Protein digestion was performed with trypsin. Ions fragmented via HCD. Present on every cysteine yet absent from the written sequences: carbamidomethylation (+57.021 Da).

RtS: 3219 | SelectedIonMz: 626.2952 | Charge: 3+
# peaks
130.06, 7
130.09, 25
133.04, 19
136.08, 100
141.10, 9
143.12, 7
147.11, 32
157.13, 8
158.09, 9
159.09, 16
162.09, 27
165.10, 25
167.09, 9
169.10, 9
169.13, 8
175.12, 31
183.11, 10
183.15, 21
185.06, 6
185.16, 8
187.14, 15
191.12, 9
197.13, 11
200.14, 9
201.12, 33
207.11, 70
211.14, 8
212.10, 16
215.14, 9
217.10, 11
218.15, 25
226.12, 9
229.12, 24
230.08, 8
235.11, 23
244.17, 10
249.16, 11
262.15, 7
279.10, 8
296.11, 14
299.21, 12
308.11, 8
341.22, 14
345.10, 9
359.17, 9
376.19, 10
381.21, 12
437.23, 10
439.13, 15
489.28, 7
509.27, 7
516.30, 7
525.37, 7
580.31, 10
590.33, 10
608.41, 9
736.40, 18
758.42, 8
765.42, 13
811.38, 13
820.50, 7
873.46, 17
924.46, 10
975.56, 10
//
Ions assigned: y1 = 147.11; y2 = 218.15; y3 = 381.21; y5 = 509.27; y6 = 580.31; y8 = 736.40; y9 = 873.46; y9²⁺ = 437.23; b2 = 235.11; y1-NH3 = 130.09; y2-H2O = 200.14; y2-NH3 = 201.12; b2-H2O = 217.10; a2 = 207.11; YD internal = 279.10; FC internal = 308.11; CYD internal = 439.13; immonium C(cam) = 133.04; immonium Y = 136.08
Peptide call: FSFCYDALHGVAGAYAK
Confidence: 99%
Could also be: none close
Modified residues: only the fixed ones
Formula: C87H121N21O24S
Monoisotopic mass: 1875.8614 Da
Measured neutral mass: 1875.864 Da